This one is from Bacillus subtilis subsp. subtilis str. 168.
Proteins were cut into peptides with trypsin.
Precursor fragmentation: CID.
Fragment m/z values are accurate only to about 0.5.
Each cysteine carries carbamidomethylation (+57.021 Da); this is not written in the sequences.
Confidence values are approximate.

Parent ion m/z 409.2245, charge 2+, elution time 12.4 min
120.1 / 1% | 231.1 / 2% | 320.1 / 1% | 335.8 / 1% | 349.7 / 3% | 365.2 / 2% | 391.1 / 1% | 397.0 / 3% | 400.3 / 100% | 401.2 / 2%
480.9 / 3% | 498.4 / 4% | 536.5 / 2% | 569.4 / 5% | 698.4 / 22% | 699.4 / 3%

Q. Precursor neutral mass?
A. Mass (neutral) 816.434 Da, computed as (m/z − 1.00728) × 2.

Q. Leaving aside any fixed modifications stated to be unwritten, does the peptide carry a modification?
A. No.

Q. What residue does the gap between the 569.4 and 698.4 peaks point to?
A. For a gap of 129.0, the match is glutamate (E), with residue mass 129.0.

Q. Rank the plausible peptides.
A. VREIAET
Confidence: highly likely
Not ruled out: none found

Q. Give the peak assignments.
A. y1+ 120.1; y3+ 320.1; b4+ 498.4; b5+ 569.4; b6+ 698.4; b6++ 349.7; parent-H2O++ 400.3; b6+ 13C 699.4

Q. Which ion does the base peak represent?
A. m/z 400.3 = parent-H2O++; the whole peptide after loss of water.

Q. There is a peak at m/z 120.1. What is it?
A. Peak m/z 120.1 -> y1+: the last residue (T), charge 1+.

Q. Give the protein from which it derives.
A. Large ribosomal subunit protein uL11 (rplK, Q06796), residues 105 to 111.

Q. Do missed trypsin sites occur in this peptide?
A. 1 missed, following R2.